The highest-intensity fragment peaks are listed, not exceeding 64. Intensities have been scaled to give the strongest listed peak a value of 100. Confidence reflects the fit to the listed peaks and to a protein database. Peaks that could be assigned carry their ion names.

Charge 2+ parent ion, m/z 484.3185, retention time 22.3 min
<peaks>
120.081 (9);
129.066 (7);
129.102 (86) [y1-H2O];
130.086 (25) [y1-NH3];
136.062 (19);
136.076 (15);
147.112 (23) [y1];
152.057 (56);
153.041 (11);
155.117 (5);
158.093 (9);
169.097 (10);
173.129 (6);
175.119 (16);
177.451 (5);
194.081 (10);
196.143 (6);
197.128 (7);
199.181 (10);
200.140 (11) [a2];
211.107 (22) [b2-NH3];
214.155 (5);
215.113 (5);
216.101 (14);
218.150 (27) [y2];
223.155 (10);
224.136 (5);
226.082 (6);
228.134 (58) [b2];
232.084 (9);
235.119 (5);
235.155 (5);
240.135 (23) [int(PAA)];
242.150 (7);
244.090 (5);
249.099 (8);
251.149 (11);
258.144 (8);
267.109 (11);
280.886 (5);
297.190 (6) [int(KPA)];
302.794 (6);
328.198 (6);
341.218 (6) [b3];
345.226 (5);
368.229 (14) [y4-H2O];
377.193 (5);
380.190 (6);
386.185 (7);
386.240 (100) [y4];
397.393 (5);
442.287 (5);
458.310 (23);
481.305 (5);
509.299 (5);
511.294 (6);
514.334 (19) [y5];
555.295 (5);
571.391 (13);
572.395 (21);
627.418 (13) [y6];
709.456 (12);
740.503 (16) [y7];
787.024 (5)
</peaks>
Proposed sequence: VQIIKPAAK (0.99)
Modifications: none | Molecular formula: C45H82N12O11 | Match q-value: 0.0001 | Species: Proteus mirabilis

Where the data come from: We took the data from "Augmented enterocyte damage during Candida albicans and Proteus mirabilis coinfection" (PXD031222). The study's record names Candida albicans and Proteus mirabilis HI4320. Sample conditions: strain: HI4320; medium: KBM cell culture medium; treatment: none (unconditioned medium); time: 5 h. enzyme=trypsin. The instrument in this experiment was Q Exactive HF.